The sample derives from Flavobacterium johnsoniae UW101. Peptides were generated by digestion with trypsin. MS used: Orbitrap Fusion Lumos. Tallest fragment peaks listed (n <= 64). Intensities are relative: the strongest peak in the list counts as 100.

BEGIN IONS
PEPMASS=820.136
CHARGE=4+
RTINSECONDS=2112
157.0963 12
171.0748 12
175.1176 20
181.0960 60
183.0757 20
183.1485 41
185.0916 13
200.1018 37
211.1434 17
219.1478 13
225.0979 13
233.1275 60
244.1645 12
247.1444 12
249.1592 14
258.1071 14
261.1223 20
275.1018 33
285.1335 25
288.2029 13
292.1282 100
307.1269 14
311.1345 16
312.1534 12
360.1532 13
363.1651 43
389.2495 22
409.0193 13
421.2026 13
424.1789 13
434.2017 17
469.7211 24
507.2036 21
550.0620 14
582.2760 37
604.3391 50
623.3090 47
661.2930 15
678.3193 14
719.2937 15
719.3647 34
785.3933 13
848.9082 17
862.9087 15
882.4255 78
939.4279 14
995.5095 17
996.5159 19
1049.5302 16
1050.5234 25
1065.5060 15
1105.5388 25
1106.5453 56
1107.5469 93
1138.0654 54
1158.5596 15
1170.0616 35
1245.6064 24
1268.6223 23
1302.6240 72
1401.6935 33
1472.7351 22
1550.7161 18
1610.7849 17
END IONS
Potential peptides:
1) YQAQTSPYPLGM[Oxidation]EVSHAVGSYIYDTNNKK	firm, 99%
Modified residues: oxidation on M12
Elemental formula: C145H217N37O48S
Monoisotopic mass: 3276.5397 Da
Intensity explained: 43%
Cleavages seen: 14 of 28
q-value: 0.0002
Organism: Flavobacterium johnsoniae
Residues whose order the peaks leave open: Y1-Q2, Q4-Y8, P9-V14, S15-H16, T25-N26, N27-K29
Interpreted peaks: y3 = 389.2495, y5 = 604.3391, y6 = 719.3647, y7 = 882.4255, y8 = 995.5095, y9 = 1158.5596, y10 = 1245.6064, y10^2 = 623.3090, y11 = 1302.6240, y12 = 1401.6935, y13 = 1472.7351, y15^2 = 848.9082, y21^2 = 1170.0616, b2 = 292.1282, b3 = 363.1651, b8 = 939.4279, y21-CH4SO^2 = 1138.0654, b2-NH3 = 275.1018, b6-H2O = 661.2930, y8 M+1 = 996.5159